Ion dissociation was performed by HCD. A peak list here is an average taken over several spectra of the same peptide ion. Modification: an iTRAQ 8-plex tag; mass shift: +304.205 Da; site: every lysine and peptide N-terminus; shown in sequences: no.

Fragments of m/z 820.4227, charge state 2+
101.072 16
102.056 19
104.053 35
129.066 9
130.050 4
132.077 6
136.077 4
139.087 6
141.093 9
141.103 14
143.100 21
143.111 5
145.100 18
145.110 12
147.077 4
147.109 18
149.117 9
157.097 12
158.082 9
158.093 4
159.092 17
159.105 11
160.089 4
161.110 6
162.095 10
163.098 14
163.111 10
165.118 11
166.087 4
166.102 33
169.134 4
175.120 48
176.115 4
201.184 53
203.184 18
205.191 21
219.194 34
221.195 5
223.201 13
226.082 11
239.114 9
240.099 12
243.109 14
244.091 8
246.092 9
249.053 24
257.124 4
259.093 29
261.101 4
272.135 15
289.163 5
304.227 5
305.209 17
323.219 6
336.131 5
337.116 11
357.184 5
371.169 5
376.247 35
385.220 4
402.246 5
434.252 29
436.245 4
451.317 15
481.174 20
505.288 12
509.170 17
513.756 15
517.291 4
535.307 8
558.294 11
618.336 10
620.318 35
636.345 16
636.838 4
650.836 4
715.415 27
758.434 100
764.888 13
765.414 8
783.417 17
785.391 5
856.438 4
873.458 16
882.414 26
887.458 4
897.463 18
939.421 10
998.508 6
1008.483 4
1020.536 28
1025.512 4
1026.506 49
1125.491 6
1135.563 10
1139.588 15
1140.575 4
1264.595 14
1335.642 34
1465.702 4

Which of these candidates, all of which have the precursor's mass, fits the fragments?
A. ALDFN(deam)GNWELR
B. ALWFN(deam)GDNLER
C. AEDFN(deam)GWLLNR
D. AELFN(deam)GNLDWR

C, that is, AEDFN(deam)GWLLNR. b and y ion matches: 4 for A, 4 for B, 15 for C and 6 for D.

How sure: 99%
Identified fragments: 102.06 = Imm-E; 158.09 = y1-NH3+; 159.09 = Imm-W; 175.12 = y1+; 272.14 = y2-NH3+; 289.16 = y2+; 305.21 = tag ion; 376.25 = b1+; 385.22 = y3-NH3+; 402.25 = y3+; 505.29 = b2+; 620.32 = b3+; 758.43 = y6+; 856.44 = y7-NH3+; 873.46 = y7+; 882.41 = b5+; 939.42 = b6+; 1020.54 = y8+; 1125.49 = b7+; 1135.56 = y9+; 1264.60 = y10+; 1465.70 = b10+